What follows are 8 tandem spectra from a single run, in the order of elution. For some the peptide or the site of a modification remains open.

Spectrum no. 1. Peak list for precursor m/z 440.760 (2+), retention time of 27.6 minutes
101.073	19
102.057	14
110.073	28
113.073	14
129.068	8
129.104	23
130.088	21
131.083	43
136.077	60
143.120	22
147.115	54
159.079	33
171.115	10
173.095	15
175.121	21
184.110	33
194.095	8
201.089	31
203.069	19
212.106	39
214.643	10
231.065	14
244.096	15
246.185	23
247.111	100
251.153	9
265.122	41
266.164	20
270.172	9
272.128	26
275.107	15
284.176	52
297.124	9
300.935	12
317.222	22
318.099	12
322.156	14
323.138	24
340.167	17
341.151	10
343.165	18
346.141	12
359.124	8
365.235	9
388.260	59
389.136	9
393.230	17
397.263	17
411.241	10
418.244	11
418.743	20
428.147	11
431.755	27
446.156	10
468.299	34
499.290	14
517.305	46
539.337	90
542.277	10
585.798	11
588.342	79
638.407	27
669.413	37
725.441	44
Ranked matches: unassigned

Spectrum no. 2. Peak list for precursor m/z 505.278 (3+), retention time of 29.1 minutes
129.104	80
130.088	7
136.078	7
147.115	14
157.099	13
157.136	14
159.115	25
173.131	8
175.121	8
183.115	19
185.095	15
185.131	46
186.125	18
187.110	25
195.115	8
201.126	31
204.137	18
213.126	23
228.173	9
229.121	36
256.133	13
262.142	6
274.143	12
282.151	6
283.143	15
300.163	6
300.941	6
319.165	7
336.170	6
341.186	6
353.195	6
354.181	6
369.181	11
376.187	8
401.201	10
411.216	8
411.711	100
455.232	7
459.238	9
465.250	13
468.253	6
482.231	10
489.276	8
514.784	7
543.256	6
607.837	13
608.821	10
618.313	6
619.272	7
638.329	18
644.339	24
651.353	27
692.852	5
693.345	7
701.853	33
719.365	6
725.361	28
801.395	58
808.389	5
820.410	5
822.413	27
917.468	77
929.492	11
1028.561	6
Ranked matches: unidentified

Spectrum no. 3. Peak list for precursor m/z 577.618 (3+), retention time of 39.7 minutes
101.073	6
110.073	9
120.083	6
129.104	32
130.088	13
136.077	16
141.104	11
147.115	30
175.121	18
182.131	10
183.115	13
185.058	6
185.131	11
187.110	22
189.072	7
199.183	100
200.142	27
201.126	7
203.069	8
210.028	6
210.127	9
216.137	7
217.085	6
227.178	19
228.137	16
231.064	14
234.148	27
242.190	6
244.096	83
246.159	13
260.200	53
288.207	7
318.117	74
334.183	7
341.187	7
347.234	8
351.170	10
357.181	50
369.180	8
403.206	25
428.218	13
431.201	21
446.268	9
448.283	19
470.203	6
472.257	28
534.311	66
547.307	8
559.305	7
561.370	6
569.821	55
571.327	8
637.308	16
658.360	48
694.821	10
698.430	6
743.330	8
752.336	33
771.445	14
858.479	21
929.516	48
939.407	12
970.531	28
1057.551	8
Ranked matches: {"LIDDSEDEDHITLSK isolated at M+1": "99%"}
Peak identities: immonium H at 110.073, y1-H2O+ at 129.104, y1-NH3+ at 130.088, y1+ at 147.115, a2+ at 199.183, y2-H2O+ at 216.137, b2+ at 227.178, y2+ at 234.148, y3+ at 347.234, y4+ at 448.283, y5+ at 561.370, y11++ at 637.308, y12++ at 694.821, y6+ at 698.430, y13-H2O++ at 743.330, y13++ at 752.336

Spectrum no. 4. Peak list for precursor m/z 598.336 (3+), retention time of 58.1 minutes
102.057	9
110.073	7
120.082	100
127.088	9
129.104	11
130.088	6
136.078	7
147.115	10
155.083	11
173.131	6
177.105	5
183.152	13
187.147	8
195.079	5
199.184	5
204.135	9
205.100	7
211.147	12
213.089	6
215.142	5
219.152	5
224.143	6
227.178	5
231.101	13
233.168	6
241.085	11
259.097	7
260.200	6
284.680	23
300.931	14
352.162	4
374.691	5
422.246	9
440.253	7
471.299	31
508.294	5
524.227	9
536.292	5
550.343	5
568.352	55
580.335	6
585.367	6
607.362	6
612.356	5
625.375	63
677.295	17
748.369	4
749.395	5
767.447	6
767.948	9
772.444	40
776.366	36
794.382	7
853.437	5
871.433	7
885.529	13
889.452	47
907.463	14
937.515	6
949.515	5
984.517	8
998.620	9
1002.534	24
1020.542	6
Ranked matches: {"EEALDHVLLFGPPGLGK isolated at M+1": "99%"}
Peak identities: a1+ at 102.057, immonium H at 110.073, immonium F at 120.082, int. GP-CO at 127.088, y1-H2O+ at 129.104, y1-NH3+ at 130.088, y1+ at 147.115, int. GP at 155.083, int. FG-CO at 177.105, int. LL-CO at 199.184, y2+ at 204.135, int. FG at 205.100, int. LL at 227.178, a2+ at 231.101, b2-H2O+ at 241.085, b2+ at 259.097, y6++ at 284.680, int. PPGLG at 422.246, y5+ at 471.299, y6+ at 568.352, y7+ at 625.375, b6-H2O+ at 677.295, y15++ at 767.447, y15++ isotope at 767.948, y8+ at 772.444, b7-H2O+ at 776.366, b7+ at 794.382, y9+ at 885.529, b8-H2O+ at 889.452, b8+ at 907.463, y10+ at 998.620, b9-H2O+ at 1002.534, b9+ at 1020.542

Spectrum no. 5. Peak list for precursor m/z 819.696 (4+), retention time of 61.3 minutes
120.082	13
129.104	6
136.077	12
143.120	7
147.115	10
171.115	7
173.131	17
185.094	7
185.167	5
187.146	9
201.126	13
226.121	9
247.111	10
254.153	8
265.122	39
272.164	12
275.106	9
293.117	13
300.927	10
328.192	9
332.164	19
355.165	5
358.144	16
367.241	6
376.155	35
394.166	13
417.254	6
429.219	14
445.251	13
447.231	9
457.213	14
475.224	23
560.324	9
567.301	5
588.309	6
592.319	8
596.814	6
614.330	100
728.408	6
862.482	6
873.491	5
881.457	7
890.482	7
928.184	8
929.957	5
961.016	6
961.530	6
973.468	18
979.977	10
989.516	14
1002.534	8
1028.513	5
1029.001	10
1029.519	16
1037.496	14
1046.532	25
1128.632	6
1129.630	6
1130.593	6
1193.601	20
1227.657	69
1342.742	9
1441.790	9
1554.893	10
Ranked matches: {"EYTVLDVVNALHPTPALGGVPQEEALHYIK isolated at M+2": "85%", "something unlisted": "15%"}
Peak identities: y1-H2O+ at 129.104, immonium Y at 136.077, int. LG-CO at 143.120, y1+ at 147.115, int. LG at 171.115, int. TV-CO at 173.131, int. TV at 201.126, int. PQ at 226.121, int. GVP at 254.153, a2+ at 265.122, b2-H2O+ at 275.106, b2+ at 293.117, int. VLD at 328.192, int. PQE at 355.165, b3-H2O+ at 376.155, b3+ at 394.166, b4-H2O+ at 475.224, y4+ at 560.324, b5-H2O+ at 588.309, y10++ at 614.330, y7+ at 873.491, y8+ at 1002.534, y9+ at 1130.593, y10+ at 1227.657

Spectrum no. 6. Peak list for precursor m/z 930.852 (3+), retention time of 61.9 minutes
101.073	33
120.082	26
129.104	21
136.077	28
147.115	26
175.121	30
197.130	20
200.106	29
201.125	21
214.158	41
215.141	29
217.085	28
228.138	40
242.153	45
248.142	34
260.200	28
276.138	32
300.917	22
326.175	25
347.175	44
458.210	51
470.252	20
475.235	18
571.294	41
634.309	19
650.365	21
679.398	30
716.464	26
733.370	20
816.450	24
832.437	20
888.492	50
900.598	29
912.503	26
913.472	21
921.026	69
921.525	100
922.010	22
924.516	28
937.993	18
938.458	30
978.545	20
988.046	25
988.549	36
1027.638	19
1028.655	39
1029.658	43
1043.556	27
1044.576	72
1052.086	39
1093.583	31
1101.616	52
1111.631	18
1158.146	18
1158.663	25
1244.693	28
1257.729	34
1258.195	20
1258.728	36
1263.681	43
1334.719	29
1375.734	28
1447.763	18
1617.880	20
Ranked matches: {"QFAQLVQTQAVQLAGLDALDTFQKR isolated at M+1": "99%"}
Peak identities: a1+ at 101.073, immonium F at 120.082, y1+ at 175.121, int. LAG at 242.153, a2+ at 248.142, b2+ at 276.138, b3+ at 347.175, b4-NH3+ at 458.210, b4+ at 475.235, b5-NH3+ at 571.294, y5+ at 679.398, p-H2O+++ at 924.516, y8+ at 978.545, y18++ at 988.046, y18++ isotope at 988.549, y19-NH3++ at 1043.556, y19++ at 1052.086, y9+ at 1093.583, y20++ at 1101.616, y21++ at 1158.146, y11+ at 1263.681, y12+ at 1334.719

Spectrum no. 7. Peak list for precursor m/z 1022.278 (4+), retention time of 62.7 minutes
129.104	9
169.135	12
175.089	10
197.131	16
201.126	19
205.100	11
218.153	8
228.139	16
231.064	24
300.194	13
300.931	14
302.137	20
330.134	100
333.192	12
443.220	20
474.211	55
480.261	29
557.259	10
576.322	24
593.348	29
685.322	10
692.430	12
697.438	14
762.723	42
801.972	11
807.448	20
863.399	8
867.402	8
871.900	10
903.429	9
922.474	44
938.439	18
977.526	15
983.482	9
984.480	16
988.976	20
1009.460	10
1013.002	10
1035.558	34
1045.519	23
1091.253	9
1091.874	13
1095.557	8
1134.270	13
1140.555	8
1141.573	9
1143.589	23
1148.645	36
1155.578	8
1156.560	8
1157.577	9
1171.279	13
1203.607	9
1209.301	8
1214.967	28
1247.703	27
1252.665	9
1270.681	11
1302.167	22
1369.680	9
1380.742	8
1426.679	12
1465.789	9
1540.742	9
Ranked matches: {"DDVLNQEDNLGLNEEEKNNIADKNIVLIDDVLFTGR isolated at M+1": "45%", "DDVLNQEDNLGLN[+0.9840]EEEKNNIADKNIVLIDDVLFTGR": "15%", "DDVLNQEDNLGLNEEEKNN[+0.9840]IADKNIVLIDDVLFTGR": "10%", "DDVLNQEDNLGLNEEEKN[+0.9840]NIADKNIVLIDDVLFTGR": "10%", "something unlisted": "20%"}
The extra dalton could be deamidation or an isotope peak.
Peak identities for the leading candidate: int. LN at 228.139, b2+ at 231.064, a3+ at 302.137, b3+ at 330.134, y3+ at 333.192, b4+ at 443.220, y4+ at 480.261, b5+ at 557.259, y5-NH3+ at 576.322, y5+ at 593.348, b6+ at 685.322, y14++ at 801.972, y7+ at 807.448, y8+ at 922.474, y9+ at 1035.558, y29+++ at 1091.253, y30+++ at 1134.270, y10+ at 1148.645, y32+++ at 1214.967, y11+ at 1247.703, y33+++ at 1252.665

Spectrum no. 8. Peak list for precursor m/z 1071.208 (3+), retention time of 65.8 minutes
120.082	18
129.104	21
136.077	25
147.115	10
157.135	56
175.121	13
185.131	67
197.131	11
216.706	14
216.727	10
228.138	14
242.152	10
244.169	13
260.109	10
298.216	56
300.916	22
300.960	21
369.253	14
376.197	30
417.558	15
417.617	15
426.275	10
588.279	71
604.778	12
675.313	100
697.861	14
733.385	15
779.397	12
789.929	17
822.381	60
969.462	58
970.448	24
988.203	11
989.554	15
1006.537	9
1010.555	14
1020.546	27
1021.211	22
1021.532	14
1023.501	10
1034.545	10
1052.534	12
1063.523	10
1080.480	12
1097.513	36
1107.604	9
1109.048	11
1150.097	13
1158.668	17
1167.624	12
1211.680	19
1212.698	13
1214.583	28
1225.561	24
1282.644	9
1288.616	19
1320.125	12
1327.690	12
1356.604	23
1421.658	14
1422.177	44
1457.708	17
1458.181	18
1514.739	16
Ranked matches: {"AILAGFDGVELHGANLYLMQQFFSPDSNR isolated at M+1": "80%", "AILAGFDGVELHGAN[+0.9840]LYLMQQFFSPDSNR": "15%"}
The extra dalton could be deamidation or an isotope peak.
Peak identities for the leading candidate: immonium F at 120.082, immonium Y at 136.077, a2+ at 157.135, y1+ at 175.121, b2+ at 185.131, int. NL at 228.138, int. LAG at 242.152, int. MQ at 260.109, b3+ at 298.216, b4+ at 369.253, y3+ at 376.197, b5+ at 426.275, y5+ at 588.279, y10-NH3++ at 604.778, y6+ at 675.313, b15++ at 733.385, b16++ at 789.929, y7+ at 822.381, y8+ at 969.462, y9-NH3+ at 1080.480, y9+ at 1097.513, y10+ at 1225.561, y11+ at 1356.604

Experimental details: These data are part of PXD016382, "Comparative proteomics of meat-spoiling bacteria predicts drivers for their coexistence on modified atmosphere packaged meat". Recorded for this sample: material: bacterial cells; medium: meat simulation medium; time: exponential growth phase. Proteolysis was carried out with trypsin. Instrument and fragmentation method: Q Exactive HF-X, HCD.